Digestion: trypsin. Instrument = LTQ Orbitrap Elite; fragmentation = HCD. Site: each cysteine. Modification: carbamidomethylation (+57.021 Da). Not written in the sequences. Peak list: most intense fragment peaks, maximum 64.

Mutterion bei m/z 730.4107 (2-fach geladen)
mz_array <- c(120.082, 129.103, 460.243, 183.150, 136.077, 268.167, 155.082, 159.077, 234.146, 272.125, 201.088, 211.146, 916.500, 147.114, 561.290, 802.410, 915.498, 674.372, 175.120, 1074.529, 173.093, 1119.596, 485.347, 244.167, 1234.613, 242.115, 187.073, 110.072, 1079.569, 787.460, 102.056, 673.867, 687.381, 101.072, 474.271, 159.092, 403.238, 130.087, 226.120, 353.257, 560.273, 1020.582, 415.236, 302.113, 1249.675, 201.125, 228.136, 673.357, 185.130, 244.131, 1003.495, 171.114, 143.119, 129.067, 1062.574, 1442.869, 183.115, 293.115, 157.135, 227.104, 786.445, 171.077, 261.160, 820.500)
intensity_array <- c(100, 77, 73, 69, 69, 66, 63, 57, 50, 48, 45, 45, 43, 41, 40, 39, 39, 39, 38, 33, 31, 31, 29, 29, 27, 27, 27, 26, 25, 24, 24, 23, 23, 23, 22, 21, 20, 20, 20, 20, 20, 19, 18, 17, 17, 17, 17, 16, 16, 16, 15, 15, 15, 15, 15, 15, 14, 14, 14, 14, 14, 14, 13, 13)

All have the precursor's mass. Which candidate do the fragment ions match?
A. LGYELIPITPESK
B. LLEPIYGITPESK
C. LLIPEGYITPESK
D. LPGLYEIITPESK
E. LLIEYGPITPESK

Final answer: D, LPGLYEIITPESK. Per candidate, the matched b and y ions number 8 for A, 7 for B, 7 for C, 14 for D and 7 for E.

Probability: 0.99
Marked peaks: 102.056 [immonium E], 129.103 [y1-H2O+], 130.087 [y1-NH3+], 136.077 [immonium Y], 147.114 [y1+], 183.150 [a2+], 211.146 [b2+], 234.146 [y2+], 268.167 [b3+], 460.243 [y4+], 560.273 [internal PGLYE], 561.290 [y5+], 673.357 [b6+], 673.867 [y12++], 674.372 [y6+], 786.445 [b7+], 787.460 [y7+], 916.500 [y8+], 1079.569 [y9+], 1249.675 [y11+]
Likely co-fragmented peptide: DADGNFQPILVAETAYPIKK (3+, m/z 730.72): 187.073 [b2+], 485.347 [y4+], 820.500 [y7+], 1020.582 [y9+], 1442.869 [y13+]